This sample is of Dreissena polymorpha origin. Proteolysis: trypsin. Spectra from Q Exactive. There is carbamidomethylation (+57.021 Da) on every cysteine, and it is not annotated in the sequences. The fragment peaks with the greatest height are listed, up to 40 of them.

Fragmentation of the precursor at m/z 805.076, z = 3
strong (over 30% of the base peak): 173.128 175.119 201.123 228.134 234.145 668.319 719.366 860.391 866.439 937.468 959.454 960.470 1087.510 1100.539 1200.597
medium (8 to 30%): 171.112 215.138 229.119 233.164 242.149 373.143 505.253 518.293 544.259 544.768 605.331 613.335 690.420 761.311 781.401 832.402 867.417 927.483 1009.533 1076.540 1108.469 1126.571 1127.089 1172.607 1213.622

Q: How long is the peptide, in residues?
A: 21 residues.

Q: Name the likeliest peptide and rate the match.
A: STDRDWVVQLLYAFNSGNISK - 99%

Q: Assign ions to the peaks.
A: 173.128 int IS-CO, 201.123 int IS, 228.134 int VQ, 234.145 y2, 242.149 int QL, 373.143 int NSGN, 518.293 y5, 544.259 b9++, 605.331 y6, 719.366 y7, 761.311 b6, 860.391 b7, 866.439 y8, 937.468 y9, 959.454 b8, 1087.510 b9, 1100.539 y10, 1172.607 a10, 1200.597 b10, 1213.622 y11

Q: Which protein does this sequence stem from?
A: 26S proteasome non-ATPase regulatory subunit 13 (DPMN_040898, A0A9D4CXK3), residues 229 to 249.

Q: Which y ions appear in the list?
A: y2, y5, y6, y7, y8, y9, y10 and y11.